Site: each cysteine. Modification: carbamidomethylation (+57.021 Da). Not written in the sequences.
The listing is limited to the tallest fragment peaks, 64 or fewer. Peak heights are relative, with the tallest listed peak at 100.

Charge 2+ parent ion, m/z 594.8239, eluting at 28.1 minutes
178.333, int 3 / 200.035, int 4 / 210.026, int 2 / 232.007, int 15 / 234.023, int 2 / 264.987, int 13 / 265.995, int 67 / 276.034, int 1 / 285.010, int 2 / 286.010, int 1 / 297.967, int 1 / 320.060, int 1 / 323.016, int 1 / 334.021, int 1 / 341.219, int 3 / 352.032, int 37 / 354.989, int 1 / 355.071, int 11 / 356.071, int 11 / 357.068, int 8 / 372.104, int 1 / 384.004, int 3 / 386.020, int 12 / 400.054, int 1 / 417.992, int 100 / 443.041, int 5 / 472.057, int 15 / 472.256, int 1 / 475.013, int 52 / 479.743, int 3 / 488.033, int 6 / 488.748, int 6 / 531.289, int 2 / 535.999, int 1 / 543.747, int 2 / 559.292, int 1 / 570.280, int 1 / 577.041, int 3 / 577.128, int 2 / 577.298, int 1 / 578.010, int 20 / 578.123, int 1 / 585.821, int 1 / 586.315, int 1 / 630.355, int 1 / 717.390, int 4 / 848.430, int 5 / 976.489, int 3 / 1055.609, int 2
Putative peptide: LVQMSVNELR 0.85
Mods: none | Precursor error: +0.0 ppm | Taxon: Staphylococcus aureus | Residues the ladder does not order: L1-V2, N7-R10
Peak identities:
| m/z | ion |
|---|---|
| 341.22 | b3 |
| 472.26 | b4 |
| 479.74 | y8-18^2 |
| 488.75 | y8^2 |
| 531.29 | y4 |
| 559.29 | b5 |
| 585.82 | prec-18^2 |
| 586.32 | prec-17^2 |
| 630.36 | y5 |
| 717.39 | y6 |
| 848.43 | y7 |
| 976.49 | y8 |

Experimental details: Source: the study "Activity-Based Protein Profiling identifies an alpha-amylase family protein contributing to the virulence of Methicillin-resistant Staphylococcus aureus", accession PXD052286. The sample was sourced from Staphylococcus aureus. Recorded for this sample: strain: USA300 JE2; material: cells; medium: tryptic soy agar with 100 mM MgCl2; time: 24 h growth; extract: streptavidin enrichment of probe-labelled proteins. Proteolytic enzyme: trypsin. Instrument = LTQ Orbitrap; fragmentation = CID.